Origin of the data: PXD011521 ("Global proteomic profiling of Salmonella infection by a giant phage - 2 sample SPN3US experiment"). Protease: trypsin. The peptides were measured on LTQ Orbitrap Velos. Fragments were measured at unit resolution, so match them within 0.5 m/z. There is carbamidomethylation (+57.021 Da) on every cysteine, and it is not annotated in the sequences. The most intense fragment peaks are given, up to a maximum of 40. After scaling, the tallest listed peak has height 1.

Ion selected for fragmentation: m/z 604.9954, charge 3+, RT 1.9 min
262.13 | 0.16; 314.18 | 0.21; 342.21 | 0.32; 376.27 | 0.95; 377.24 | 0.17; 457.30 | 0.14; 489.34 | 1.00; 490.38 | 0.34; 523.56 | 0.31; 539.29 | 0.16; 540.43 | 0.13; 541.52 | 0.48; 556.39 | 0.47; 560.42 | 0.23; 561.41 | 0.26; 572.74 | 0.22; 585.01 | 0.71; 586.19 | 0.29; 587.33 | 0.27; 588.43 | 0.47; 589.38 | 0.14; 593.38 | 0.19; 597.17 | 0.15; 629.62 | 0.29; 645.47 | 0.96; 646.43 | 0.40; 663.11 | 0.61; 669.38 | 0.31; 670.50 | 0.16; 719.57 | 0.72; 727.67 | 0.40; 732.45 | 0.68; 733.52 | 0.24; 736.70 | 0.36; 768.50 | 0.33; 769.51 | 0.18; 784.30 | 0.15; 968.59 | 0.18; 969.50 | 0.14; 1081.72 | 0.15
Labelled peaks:
ion	m/z
y2+ +SR	262.13
y3+ +N	376.27
y4+ +L	489.34
y5+ +V	588.43
y6+ +G	645.47
y7+ +S	732.45
y10++ +Q(deam)AL	523.56
y11++ +V	572.74
y12++ +L	629.62
y14++ +DV	736.70
b4+	342.21
b5+ +D	457.30
b6+ +V	556.39
b7+ +L	669.38
b8+ +V	768.50
b10+ +Q(deam)A	968.59
b11+ +L	1081.72
b11++	541.52
b12++ +S	585.01
b14++ +GV	663.11
b15++ +L	719.57
b6-NH3+	539.29
y3+ 13C	377.24
y4+ 13C	490.38
y5+ 13C	589.38
y6+ 13C	646.43
b7+ 13C	670.50
y7+ 13C	733.52
b8+ 13C	769.51
b10+ 13C	969.50
Sequence: GGNIDVLVQ(deam)ALSGVLNSR
Posterior probability: 95%
Mods: deamidation on Q9; Monoisotopic mass: 1811.9741 Da; Matched intensity: 84%; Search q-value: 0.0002; Precursor neutral mass: 1811.964 Da